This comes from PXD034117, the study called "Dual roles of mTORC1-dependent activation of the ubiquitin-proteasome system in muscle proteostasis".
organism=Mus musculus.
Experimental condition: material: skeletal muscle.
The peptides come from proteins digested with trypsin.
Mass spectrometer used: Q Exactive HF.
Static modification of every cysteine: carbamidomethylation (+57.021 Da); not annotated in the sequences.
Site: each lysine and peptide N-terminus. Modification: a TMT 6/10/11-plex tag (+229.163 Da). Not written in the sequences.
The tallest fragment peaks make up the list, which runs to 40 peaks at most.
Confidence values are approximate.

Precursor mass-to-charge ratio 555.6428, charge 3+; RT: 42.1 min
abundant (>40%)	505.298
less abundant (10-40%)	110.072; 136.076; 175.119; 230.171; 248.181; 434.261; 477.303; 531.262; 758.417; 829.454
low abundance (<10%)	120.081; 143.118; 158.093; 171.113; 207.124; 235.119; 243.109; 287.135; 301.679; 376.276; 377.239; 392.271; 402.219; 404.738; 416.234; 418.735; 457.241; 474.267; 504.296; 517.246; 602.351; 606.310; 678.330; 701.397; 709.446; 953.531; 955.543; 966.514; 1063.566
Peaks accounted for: [(175.119, "y1 +R"), (474.267, "y4 +GLE"), (701.397, "y7 +GGI"), (758.417, "y8 +G"), (829.454, "y9 +A"), (966.514, "y10 +H"), (1063.566, "y11 +P"), (377.239, "b1 +F"), (434.261, "b2 +G"), (505.298, "b3 +A"), (602.351, "b4 +P"), (418.735, "b6++ +PH"), (158.093, "y1-NH3"), (287.135, "y2-NH3"), (457.241, "y4-NH3"), (477.303, "a3"), (143.118, "int. GI-CO"), (171.113, "int. GI"), (207.124, "int. PH-CO"), (235.119, "int. PH"), (243.109, "int. AGGG"), (110.072, "immonium H"), (120.081, "immonium F"), (230.171, "cleaved tag")]
Assignment: FGAPPHAGGGIGLER (99%)
PTMs: only the fixed ones
Matched intensity: 74%
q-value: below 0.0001
Protein match: Aspartate--tRNA ligase, cytoplasmic (Dars1, Q922B2)
Protein positions: 461-475
Species: Mus musculus
Neutral mass: 1663.907 Da